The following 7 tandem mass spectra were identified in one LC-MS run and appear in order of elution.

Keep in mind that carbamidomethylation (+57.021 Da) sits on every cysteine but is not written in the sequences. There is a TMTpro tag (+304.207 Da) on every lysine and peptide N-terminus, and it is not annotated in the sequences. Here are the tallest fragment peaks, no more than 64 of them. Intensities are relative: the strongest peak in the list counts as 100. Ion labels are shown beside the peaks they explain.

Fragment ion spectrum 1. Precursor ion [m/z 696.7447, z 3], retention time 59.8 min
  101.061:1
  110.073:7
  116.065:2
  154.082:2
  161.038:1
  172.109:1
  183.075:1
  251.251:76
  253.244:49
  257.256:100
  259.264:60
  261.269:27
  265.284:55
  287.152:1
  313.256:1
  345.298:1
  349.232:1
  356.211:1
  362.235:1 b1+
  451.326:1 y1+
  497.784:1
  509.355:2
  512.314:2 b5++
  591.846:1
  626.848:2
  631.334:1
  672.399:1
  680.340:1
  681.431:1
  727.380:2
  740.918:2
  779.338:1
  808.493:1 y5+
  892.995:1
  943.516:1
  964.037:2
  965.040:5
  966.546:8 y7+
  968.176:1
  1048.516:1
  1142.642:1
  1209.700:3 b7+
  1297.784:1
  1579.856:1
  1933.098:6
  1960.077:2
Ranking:
1) GGGKDVSAQATGK (0.90)
Modifications: only the fixed ones; Molecular formula: C71[13C]21H157N19[15N]6O28; Monoisotopic mass: 2087.2157 Da; Backbone bonds with an ion: 6 of 12; From protein: Alanine--tRNA ligase (Aars1, G3IG23); Organism: Cricetulus griseus

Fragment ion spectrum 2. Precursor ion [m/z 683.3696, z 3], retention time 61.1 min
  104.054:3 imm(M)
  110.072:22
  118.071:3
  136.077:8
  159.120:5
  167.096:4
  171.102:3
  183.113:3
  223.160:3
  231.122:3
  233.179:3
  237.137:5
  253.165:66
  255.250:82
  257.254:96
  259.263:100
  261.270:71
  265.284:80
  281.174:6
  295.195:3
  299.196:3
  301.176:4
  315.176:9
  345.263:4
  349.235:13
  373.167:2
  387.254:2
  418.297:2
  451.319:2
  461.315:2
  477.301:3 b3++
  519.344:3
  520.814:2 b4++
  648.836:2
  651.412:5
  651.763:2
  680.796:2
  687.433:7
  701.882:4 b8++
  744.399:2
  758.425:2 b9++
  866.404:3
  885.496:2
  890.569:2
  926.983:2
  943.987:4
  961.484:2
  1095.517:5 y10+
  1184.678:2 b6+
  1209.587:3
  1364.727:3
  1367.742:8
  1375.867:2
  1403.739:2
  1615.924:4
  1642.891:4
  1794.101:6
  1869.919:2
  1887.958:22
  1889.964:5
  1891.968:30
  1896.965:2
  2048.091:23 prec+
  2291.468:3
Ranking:
1) TKDSGSMSLQETR (0.90)
Modifications: only the fixed ones; Molecular formula: C72[13C]14H148N20[15N]4O30S; Monoisotopic mass: 2047.0865 Da; Backbone bonds with an ion: 5 of 12

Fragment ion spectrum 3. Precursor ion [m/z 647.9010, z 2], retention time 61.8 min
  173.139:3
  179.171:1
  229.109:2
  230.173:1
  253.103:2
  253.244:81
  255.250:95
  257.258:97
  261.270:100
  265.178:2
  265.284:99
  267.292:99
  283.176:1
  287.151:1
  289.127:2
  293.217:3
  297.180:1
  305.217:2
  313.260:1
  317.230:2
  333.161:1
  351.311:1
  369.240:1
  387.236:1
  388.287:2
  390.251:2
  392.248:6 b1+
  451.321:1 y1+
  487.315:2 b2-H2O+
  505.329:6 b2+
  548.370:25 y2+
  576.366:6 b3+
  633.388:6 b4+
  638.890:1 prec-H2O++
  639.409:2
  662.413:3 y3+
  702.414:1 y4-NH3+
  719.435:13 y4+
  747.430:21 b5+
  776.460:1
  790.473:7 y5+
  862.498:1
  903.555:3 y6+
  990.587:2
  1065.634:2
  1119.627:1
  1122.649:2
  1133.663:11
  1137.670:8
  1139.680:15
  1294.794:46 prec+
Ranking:
1) SLAGNPK (0.90)
Modifications: only the fixed ones; Molecular formula: C45[13C]14H101N11[15N]4O16; Monoisotopic mass: 1293.7902 Da; Backbone bonds with an ion: 6 of 6; From protein: SH3 domain-binding glutamic acid-rich-like protein (Sh3bgrl3, G3I3D5); Organism: Cricetulus griseus

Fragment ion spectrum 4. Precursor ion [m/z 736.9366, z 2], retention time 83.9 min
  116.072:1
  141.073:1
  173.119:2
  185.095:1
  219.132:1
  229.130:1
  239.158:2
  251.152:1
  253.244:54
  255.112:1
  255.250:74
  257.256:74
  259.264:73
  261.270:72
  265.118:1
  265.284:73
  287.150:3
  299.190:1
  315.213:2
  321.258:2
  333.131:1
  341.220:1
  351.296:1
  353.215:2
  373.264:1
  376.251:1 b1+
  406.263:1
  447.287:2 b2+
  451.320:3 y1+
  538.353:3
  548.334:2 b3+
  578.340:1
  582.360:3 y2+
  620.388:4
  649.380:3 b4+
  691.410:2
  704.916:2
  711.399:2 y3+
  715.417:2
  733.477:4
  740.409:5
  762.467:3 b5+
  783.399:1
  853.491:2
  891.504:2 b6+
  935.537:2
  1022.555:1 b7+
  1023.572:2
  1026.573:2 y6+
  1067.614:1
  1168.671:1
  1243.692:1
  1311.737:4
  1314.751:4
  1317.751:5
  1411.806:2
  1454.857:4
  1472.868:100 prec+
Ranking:
1) AATTIEMK (0.90)
Modifications: only the fixed ones; Molecular formula: C52[13C]14H115N11[15N]4O19S; Monoisotopic mass: 1471.8565 Da; Backbone bonds with an ion: 7 of 7

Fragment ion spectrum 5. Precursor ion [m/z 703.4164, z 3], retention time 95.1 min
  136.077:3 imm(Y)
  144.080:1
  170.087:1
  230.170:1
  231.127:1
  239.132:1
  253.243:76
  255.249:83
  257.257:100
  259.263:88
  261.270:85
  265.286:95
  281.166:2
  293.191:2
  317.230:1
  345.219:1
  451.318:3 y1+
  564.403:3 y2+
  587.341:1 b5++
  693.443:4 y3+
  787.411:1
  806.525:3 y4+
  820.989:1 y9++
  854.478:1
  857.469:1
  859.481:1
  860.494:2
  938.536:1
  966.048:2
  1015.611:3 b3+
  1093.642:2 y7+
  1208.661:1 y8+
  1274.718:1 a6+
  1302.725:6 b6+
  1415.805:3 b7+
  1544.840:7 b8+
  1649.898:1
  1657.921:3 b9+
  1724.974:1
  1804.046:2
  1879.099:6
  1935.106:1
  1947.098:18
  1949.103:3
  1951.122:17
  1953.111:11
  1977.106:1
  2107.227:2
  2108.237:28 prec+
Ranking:
1) YKDGTELELK (0.90)
Modifications: only the fixed ones; Molecular formula: C77[13C]21H161N15[15N]6O28; Monoisotopic mass: 2107.2347 Da; Backbone bonds with an ion: 8 of 9; From protein: Delta(14)-sterol reductase LBR (Lbr, G3GRA0); Organism: Cricetulus griseus

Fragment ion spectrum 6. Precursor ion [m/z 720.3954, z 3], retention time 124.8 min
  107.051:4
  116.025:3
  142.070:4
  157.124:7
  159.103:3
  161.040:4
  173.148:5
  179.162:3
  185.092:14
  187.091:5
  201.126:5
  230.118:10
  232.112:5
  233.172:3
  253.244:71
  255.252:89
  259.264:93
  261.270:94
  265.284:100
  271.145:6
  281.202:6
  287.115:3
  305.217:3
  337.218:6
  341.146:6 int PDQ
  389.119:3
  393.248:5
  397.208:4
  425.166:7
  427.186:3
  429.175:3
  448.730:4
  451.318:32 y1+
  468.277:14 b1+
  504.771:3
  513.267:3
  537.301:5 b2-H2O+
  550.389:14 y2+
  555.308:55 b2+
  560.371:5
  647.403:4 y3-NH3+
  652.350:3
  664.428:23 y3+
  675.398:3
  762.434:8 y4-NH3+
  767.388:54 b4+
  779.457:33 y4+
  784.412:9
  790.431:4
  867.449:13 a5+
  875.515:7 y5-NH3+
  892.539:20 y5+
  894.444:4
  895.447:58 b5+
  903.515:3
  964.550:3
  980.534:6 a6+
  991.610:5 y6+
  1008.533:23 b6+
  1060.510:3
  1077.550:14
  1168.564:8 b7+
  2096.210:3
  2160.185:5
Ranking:
1) YSPDQLCVLDNVK (0.99)
Modifications: only the fixed ones; Molecular formula: C83[13C]14H157N19[15N]4O29S; Monoisotopic mass: 2158.1589 Da; Backbone bonds with an ion: 11 of 12

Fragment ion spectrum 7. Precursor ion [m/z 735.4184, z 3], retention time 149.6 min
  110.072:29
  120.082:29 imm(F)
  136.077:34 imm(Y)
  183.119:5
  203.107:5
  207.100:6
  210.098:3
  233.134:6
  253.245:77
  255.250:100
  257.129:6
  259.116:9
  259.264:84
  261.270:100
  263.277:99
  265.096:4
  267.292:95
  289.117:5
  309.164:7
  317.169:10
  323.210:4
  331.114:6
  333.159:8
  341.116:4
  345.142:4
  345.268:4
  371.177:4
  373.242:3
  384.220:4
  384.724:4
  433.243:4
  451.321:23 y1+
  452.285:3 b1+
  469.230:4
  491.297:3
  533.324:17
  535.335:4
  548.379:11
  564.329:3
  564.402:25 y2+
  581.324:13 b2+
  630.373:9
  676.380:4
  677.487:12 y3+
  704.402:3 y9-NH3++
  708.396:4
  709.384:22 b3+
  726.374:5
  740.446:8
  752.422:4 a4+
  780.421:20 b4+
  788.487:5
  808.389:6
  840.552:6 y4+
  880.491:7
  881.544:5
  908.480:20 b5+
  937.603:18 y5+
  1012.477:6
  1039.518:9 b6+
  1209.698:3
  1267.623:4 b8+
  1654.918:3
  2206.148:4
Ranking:
1) FEQAQMLDPYLIK (0.99)
Modifications: only the fixed ones; Molecular formula: C90[13C]14H164N18[15N]4O27S; Monoisotopic mass: 2203.2208 Da; Backbone bonds with an ion: 11 of 12

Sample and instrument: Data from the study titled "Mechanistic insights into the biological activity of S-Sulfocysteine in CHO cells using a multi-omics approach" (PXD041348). The sample comes from Cricetulus griseus. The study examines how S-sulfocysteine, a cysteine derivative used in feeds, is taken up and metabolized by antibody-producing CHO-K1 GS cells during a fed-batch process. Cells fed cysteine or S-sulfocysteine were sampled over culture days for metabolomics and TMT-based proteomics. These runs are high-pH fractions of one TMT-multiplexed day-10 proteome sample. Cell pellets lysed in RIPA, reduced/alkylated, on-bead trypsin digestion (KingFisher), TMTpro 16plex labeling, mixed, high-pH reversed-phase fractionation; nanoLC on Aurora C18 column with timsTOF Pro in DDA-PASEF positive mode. Recorded for this sample: run type: fraction series; strain: CHO-K1 GS; material: cells; extract: tryptic peptides, high pH reversed-phase fraction; fraction: fraction 3. Protease: trypsin. The spectra were recorded on timsTOF Pro.